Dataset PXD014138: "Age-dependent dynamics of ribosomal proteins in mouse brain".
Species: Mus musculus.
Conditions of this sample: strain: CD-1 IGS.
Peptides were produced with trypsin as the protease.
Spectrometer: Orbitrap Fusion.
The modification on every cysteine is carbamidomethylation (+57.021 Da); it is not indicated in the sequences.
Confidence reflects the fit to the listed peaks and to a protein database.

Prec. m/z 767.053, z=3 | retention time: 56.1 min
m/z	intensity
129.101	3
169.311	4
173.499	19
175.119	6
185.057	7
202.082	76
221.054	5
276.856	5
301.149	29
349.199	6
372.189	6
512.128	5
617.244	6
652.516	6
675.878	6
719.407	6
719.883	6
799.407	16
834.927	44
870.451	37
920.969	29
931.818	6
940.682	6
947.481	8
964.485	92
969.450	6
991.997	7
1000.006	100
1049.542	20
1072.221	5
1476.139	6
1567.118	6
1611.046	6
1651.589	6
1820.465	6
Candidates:
1. SNVASTAACSSASSLGLGLAYRR	fairly high, 90%
Mods: only the fixed ones
Elemental formula: C94H159N31O34S
Calculated monoisotopic mass: 2298.1386 Da
Bonds covered: 9 of 22
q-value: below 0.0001
Source protein: Alpha-internexin (Ina, P46660)
Location: 46-68
Observed mass: 2298.137 Da
Order not shown by the fragments: S1-N2, C9-S10, S11-R22
Interpreted peaks: y1+ = 175.119; b2-NH3+ = 185.057; b2+ = 202.082; b3+ = 301.149; b4+ = 372.189; y13++ = 675.878; y15++ = 799.407; y16++ = 834.927; y17++ = 870.451; y18++ = 920.969; y19++ = 964.485; y20++ = 1000.006; y21++ = 1049.542